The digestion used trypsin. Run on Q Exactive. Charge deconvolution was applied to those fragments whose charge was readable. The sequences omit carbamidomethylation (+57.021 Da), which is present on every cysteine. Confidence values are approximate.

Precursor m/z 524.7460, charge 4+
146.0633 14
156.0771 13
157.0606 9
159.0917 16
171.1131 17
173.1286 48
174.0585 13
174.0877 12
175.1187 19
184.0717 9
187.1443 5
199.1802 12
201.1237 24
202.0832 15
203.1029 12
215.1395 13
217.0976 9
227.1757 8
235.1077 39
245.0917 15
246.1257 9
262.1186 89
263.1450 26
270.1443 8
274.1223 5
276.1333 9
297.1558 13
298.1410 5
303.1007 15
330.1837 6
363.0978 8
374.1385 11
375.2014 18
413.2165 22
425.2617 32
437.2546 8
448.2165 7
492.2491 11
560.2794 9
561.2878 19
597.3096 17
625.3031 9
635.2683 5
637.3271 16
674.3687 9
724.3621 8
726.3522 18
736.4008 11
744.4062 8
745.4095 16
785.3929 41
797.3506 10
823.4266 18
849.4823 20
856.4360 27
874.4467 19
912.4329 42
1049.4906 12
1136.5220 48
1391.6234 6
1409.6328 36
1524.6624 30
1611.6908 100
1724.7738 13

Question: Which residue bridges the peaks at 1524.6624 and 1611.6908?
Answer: gap=87.0284; residue=serine (S); residue mass=87.0320

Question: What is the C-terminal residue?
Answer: R (arginine).

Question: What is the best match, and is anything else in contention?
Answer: GINSLSDCLSHWEGDHIR [99%]

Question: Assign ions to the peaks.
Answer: 175.1187 y1 | 425.2617 y3 | 597.3096 y5 | 726.3522 y6 | 912.4329 y7 | 1049.4906 y8 | 1136.5220 y9 | 625.3031 y10^2 | 1409.6328 y11 | 1524.6624 y12 | 1611.6908 y13 | 1724.7738 y14 | 171.1131 b2 | 1391.6234 y11-H2O | 797.3506 y13-H2O^2 | 363.0978 int SDC | 159.0917 imm. W

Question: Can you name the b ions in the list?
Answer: b2.

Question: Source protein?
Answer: Uncharacterized protein (NEMVEDRAFT_v1g238021, A7RG62), residues 349 to 366.